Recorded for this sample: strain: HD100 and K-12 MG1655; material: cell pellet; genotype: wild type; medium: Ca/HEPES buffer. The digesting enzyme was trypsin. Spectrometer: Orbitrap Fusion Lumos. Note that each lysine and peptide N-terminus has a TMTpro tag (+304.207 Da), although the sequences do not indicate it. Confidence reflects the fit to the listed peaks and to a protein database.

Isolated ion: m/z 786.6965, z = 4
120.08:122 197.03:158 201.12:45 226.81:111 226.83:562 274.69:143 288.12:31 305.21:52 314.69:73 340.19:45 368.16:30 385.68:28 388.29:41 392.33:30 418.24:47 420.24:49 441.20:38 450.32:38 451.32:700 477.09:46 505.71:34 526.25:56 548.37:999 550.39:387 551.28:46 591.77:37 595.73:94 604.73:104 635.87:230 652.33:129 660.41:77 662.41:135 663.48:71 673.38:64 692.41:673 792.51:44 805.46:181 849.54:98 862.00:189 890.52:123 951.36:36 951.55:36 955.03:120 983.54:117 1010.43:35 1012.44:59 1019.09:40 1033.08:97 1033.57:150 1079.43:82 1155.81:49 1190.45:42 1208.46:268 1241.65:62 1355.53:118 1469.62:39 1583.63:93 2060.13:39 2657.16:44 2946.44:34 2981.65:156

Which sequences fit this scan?
M[+15.9949]ATDVKLPELGEGVTEGELVK [0.99]

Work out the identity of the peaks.
- int ATD, 288.12
- tag ion, 305.21
- int LPE, 340.19
- y1, 451.32
- int PELGE, 526.25
- y2, 550.39
- b6++, 635.87
- y3, 663.48
- b7++, 692.41
- y4, 792.51
- b9++, 805.46
- y5, 849.54
- b10++, 862.00
- b11++, 890.52
- b12++, 955.03
- b13++, 983.54
- b14++, 1033.08
- b14++ M+1, 1033.57

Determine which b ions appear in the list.
b6, b7, b9, b10, b11, b12, b13 and b14.

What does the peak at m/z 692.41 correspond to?
The peak at m/z 692.41 is the ion b7++, which here means the first 7 residues (MATDVKL), charge 2+.

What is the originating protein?
Dihydrolipoamide acetyltransferase component of pyruvate dehydrogenase complex (pdhC, Q6MPR6), residues 10 to 30.

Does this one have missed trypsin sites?
The chain stayed uncut after K6, which makes 1.